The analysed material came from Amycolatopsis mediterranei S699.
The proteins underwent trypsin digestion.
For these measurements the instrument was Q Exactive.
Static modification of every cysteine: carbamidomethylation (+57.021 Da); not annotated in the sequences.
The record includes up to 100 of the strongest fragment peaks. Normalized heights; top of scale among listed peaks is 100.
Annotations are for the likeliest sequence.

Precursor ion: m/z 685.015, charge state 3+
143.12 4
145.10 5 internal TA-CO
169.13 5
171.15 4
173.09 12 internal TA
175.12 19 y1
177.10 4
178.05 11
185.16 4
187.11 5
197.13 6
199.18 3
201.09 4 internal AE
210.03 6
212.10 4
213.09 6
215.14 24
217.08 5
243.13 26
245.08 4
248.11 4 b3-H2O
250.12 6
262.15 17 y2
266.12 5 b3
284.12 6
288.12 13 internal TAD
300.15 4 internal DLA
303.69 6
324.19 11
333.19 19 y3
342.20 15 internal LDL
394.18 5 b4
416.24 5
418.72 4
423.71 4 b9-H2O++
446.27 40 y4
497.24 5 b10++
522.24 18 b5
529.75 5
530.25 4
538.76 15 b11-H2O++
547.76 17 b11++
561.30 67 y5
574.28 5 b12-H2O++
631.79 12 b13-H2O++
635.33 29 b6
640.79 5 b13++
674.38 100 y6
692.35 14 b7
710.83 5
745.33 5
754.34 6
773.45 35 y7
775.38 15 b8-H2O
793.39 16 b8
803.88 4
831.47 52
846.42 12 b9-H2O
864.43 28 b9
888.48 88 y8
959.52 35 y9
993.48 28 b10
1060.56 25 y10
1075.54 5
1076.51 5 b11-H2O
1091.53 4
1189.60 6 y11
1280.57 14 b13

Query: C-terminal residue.
The residue is arginine (R).

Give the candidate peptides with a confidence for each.
GAHQQIGTAETADVLDLASR 0.99

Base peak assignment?
The annotation at m/z 674.38 is y6, which stands for the last 6 residues (LDLASR), charge 1+.

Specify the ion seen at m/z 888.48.
Ion: y8. m/z: 888.48. Corresponds to the last 8 residues (DVLDLASR), charge 1+.

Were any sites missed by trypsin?
None present.

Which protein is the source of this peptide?
NADH-quinone oxidoreductase (RAM_02695, A0A9R0NR27), residues 196 to 215.